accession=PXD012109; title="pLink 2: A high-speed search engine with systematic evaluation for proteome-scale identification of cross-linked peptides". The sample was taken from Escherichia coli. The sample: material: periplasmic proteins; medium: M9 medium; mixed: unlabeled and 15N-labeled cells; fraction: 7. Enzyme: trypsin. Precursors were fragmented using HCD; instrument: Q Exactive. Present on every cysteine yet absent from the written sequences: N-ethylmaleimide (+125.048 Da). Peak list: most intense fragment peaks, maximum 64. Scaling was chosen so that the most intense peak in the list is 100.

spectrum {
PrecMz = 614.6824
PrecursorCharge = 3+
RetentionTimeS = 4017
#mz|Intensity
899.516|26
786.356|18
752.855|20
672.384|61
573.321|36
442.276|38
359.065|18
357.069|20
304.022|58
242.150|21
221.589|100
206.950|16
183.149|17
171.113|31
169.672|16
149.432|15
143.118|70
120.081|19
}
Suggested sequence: GIAFAPLSSVNLVMPVAR, very likely
Modified residues: none | Chemical formula: C84H140N22O22S | Monoisotopic mass: 1841.0233 Da | Organism: Escherichia coli | Stretches of unproven order: G1-I2, F4-V10, N11-L12, P15-R18
Ions assigned: y4 (442.276) | y5 (573.321) | y6 (672.384) | y8 (899.516) | b2 (171.113) | b3 (242.150) | a2 (143.118) | imm F (120.081)